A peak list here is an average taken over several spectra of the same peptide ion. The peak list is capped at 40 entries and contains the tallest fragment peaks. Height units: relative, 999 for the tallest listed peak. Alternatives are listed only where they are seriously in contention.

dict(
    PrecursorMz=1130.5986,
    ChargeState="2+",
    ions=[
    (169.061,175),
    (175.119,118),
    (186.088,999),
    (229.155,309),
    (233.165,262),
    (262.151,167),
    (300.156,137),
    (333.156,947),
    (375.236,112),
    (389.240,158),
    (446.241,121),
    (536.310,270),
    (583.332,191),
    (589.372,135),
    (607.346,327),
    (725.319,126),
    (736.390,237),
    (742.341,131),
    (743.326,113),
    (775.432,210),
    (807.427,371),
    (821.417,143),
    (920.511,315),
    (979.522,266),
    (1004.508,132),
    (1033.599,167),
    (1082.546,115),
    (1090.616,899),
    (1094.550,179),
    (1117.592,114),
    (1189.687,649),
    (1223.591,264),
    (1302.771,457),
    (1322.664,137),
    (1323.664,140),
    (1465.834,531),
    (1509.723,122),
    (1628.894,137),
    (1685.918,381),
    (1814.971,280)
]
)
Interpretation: GQFIEGYYIVGLLAEAFLEK 99%
Modifications: none; Elemental formula: C109H162N22O30; Protein: Phosphomannomutase (manB, P24175); Residues: 258-277; Order not shown by the fragments: G1-Q2, L18-K20
Annotation:
y(3) 389.240
y(4) 536.310
y(5) 607.346
y(6) 736.390
y(7) 807.427
y(8) 920.511
y(9) 1033.599
y(10) 1090.616
y(11) 1189.687
y(12) 1302.771
y(13) 1465.834
y(14) 1628.894
y(15) 1685.918
y(16) 1814.971
b(2) 186.088
b(3) 333.156
b(4) 446.241
b(2)-NH3 169.061
b(12)-NH3 1323.664
int. IEG 300.156

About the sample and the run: The sample derives from Escherichia coli. The method of fragmentation was HCD.